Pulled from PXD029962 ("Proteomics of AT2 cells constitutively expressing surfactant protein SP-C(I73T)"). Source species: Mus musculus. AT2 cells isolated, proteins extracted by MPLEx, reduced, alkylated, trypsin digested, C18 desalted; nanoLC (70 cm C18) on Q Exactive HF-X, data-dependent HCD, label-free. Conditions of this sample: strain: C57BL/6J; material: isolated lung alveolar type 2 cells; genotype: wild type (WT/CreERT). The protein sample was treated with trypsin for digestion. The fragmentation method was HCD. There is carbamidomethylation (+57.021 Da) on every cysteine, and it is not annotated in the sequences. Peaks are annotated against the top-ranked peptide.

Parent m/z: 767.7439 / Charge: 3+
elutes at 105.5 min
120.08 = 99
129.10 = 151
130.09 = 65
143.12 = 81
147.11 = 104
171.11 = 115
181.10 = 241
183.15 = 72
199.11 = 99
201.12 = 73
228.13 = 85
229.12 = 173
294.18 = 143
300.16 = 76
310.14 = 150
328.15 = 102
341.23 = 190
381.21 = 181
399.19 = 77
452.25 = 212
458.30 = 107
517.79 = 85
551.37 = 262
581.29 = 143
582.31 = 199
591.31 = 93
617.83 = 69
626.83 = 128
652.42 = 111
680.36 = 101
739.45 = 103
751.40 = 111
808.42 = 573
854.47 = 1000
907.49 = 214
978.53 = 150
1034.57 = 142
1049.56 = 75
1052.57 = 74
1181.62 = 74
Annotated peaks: b8 854.47; y8 808.42; b5 551.37; int(PT-H2O) 181.10; y9 907.49; y4 452.25; b11-H2O++ 582.31; b3 341.23; y3 381.21; int(VE) 229.12; y1-H2O 129.10; y10 978.53; int(PTE-H2O) 310.14; y2 294.18; y5 581.29; b10-H2O 1034.57; b12++ 626.83; int(AV) 171.11; b6 652.42; y7 751.40; y1 147.11; b7 739.45; int(PTE) 328.15; y6 680.36; immonium F 120.08; int(PT) 199.11; b11++ 591.31; int(AVG) 228.13; b10-H2O++ 517.79; int(AV-CO) 143.12; int(PTEA) 399.19; int(AVE) 300.16; y11 1049.56; b10 1052.57; b11 1181.62; int(VE-CO) 201.12; b12-H2O++ 617.83; y1-NH3 130.09
Hits:
1) RLAPITSDPTEAAAVGAVEASFK 99%
Precursor error: +3.8 ppm
Matched intensity: 97%
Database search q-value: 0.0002
Measured neutral mass: 2300.210 Da
Residues the ladder does not order: R1-A3, P4-I5, P9-T10